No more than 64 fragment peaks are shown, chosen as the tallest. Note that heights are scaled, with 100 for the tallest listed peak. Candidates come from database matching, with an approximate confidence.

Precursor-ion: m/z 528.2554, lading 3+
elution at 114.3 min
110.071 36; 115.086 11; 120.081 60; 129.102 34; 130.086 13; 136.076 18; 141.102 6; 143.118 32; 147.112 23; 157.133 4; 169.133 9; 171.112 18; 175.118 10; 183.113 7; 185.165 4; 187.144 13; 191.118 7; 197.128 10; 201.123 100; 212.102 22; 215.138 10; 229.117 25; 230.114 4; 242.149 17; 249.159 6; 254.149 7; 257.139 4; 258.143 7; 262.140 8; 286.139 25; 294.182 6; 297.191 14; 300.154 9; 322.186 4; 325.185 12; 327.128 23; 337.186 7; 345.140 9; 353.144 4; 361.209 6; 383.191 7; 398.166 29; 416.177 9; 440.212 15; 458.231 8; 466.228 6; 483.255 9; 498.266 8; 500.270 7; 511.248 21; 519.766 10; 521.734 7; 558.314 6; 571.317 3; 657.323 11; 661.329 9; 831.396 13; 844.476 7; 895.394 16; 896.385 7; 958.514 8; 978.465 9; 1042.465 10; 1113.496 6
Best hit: DLGIAAFSM(ox)YHVDK
Certainty: very strong, 99%
Mods: oxidation on M9 | Chemical formula: C71H107N17O22S | Monoisotopic mass: 1581.7497 Da | Mass error: -3.4 ppm | Explained intensity: 57% | Cleavages seen: 10 of 13 | From protein: Arginase (CAR1, P00812) | Protein positions: 214-227 | Measured neutral mass: 1581.744 Da | Stretches of unproven order: D1-L2, I4-A5, S8-M9
Fragment annotation: 201.123 a2, 120.081 immonium F, 110.071 immonium H, 129.102 y1-H2O, 143.118 int(LG-CO), 229.117 b2, 286.139 b3, 147.112 y1, 171.112 int(LG), 136.076 immonium Y, 242.149 int(GIA), 895.394 y7, 130.086 y1-NH3, 831.396 y7-CH4SO, 1042.465 y8, 661.329 y5, 978.465 y8-CH4SO, 262.140 y2, 498.266 y4, 521.734 y8^2+, 258.143 a3, 361.209 y3, 1113.496 y9

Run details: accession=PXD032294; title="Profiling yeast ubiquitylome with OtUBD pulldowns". Sample origin: Saccharomyces cerevisiae. Proteolysis was carried out with trypsin. Instrument for these spectra: Q Exactive.